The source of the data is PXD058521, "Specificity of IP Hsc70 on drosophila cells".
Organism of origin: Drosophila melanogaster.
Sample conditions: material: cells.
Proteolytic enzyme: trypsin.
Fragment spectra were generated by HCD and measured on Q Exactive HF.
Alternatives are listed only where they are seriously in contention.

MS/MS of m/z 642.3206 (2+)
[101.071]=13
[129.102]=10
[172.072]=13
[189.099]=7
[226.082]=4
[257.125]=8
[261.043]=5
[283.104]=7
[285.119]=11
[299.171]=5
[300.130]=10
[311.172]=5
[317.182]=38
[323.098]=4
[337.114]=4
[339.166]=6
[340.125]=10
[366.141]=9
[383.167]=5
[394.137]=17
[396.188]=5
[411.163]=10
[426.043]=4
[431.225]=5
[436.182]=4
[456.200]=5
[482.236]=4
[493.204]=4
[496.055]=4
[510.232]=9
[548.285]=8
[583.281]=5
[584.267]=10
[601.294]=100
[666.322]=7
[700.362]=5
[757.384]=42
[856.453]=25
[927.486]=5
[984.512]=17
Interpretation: GNQGAVGVP[+15.9949]GNP[+15.9949]GK (fair, 75%)
Identified fragments: [(101.071, "immonium Q"), (129.102, "y1-18"), (172.072, "b2"), (257.125, "internal QGA"), (283.104, "b3-17"), (285.119, "internal P[+15.9949]GN"), (299.171, "y3-18"), (300.130, "b3"), (317.182, "y3"), (340.125, "b4-17"), (411.163, "b5-17"), (431.225, "y4"), (510.232, "b6-17"), (601.294, "y6"), (666.322, "b8-17"), (700.362, "y7"), (757.384, "y8"), (856.453, "y9"), (927.486, "y10"), (984.512, "y11")]